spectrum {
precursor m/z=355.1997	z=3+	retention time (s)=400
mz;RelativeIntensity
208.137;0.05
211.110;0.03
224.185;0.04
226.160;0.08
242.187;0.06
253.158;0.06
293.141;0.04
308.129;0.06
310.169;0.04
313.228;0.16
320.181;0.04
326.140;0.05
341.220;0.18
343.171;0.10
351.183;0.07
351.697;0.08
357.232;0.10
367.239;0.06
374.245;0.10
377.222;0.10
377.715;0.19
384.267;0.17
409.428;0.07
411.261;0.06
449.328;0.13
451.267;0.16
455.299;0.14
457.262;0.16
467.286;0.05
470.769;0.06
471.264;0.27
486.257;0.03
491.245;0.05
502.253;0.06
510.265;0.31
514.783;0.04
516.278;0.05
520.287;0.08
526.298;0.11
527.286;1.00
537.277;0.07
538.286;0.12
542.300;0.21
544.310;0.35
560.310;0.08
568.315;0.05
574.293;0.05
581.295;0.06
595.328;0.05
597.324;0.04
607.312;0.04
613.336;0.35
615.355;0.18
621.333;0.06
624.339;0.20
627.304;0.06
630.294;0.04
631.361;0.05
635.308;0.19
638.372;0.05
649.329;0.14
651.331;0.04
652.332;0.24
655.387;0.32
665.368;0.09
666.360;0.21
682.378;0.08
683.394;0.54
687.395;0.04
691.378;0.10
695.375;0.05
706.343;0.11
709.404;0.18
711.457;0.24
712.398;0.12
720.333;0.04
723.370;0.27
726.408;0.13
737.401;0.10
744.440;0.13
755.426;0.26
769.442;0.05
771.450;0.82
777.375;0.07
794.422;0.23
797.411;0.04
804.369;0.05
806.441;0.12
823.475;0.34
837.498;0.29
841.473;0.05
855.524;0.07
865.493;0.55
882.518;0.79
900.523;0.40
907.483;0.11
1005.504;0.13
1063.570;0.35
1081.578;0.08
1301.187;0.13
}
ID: RLAADRAKY
Match confidence: 99%
Other possibilities: none
Calculated mass: 1062.5934 Da
Precursor error: -15.2 ppm
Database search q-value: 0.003
Stretches of unproven order: none
Fragment assignments: b5 527.286 | b8 882.518 | b8-NH3 865.493 | b6 683.394 | a6 655.387 | b5-NH3 510.265 | y6 723.370 | internal DRAK 471.264 | y5 652.332 | y7 794.422 | b6-NH3 666.360 | b7++ 377.715 | y5-NH3 635.308 | b3 341.220 | a3 313.228 | y8 907.483 | y6-NH3 706.343 | b7-NH3 737.401 | internal ADR 343.171 | b6-H2O 665.368 | y4-NH3 520.287 | y7-NH3 777.375 | a2 242.187 | b2-NH3 253.158 | y2-NH3 293.141 | y2 310.169

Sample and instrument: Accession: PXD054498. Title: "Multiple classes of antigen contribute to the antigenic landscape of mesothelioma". Origin (species): Homo sapiens. Enzyme: none (no digestion step). Instrument | Bruker Daltonics timsTOF series.